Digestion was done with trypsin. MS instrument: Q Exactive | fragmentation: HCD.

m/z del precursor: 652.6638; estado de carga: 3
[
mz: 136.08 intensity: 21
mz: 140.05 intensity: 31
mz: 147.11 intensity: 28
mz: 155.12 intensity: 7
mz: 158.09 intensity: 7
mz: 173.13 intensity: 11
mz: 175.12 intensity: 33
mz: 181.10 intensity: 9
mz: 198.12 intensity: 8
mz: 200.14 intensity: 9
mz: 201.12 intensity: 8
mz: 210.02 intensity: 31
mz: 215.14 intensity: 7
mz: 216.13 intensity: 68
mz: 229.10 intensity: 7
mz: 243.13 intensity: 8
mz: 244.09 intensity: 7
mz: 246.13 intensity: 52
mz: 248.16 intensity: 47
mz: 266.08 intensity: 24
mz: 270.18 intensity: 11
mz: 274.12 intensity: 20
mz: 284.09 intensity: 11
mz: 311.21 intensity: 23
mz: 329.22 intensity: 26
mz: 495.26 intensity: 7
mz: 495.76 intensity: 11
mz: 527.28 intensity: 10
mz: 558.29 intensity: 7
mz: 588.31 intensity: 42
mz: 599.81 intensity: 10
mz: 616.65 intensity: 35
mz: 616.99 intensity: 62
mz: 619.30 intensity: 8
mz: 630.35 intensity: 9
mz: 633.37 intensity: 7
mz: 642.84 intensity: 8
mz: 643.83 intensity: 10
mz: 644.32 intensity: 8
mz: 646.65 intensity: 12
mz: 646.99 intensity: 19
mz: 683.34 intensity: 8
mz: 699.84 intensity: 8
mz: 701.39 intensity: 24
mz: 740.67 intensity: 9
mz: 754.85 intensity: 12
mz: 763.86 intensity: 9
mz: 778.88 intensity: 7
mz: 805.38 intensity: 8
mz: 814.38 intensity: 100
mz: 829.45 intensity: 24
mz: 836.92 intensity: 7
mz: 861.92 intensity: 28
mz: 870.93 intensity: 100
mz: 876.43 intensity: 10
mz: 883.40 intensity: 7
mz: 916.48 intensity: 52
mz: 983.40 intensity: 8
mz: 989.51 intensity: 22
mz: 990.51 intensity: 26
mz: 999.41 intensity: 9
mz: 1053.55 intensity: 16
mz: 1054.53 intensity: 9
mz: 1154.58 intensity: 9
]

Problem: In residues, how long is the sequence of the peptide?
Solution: Residues: 17.

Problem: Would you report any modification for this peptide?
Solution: No, none to report.

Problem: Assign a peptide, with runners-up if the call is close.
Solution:
- SKLTENETHSQLGNLER: 0.99

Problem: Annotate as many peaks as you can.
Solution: 158.09 y1-17 | 175.12 y1 | 198.12 b2-18 | 215.14 internal LT | 216.13 b2 | 243.13 internal LE | 244.09 internal EN | 311.21 b3-18 | 329.22 b3 | 527.28 y9^2 | 588.31 y5 | 619.30 b11-18^2 | 646.65 precursor-18^3 | 646.99 precursor-17^3 | 701.39 y6 | 754.85 y13-18^2 | 763.86 y13^2 | 805.38 y14-18^2 | 814.38 y14^2 | 829.45 y7 | 861.92 y15-18^2 | 870.93 y15^2 | 916.48 y8 | 1053.55 y9 | 1154.58 y10

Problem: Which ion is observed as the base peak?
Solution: You are looking at y15^2 at m/z 870.93, which corresponds to the last 15 residues (LTENETHSQLGNLER), charge 2+.

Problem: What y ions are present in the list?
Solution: y1, y5, y6, y7, y8, y9, y10, y13, y14 and y15.

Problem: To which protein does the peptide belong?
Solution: Uncharacterized protein (NEMVEDRAFT_v1g214793, A7SN26), residues 170 to 186.

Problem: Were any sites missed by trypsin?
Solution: No cut occurred after K2, so the count is 1.